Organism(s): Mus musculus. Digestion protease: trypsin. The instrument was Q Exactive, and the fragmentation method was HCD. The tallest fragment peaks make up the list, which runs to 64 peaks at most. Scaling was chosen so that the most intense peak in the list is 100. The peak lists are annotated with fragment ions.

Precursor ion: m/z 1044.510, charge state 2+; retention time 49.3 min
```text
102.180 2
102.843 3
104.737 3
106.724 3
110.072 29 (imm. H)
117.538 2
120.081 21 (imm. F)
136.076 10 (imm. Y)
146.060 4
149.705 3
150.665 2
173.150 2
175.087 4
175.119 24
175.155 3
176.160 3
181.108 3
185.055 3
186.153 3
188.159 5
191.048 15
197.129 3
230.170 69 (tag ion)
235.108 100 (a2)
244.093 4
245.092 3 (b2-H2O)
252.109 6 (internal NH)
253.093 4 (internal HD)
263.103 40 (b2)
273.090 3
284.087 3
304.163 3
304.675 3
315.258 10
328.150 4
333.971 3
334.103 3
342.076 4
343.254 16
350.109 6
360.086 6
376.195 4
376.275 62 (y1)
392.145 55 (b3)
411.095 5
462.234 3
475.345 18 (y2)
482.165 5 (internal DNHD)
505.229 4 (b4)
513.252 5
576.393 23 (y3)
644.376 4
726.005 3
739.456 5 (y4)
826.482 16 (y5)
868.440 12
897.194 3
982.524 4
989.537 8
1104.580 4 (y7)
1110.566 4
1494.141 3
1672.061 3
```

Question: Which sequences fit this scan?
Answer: DFEIIDNHDYSYTVK(tmt) [confident, 99%]

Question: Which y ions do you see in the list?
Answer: y1, y2, y3, y4, y5 and y7.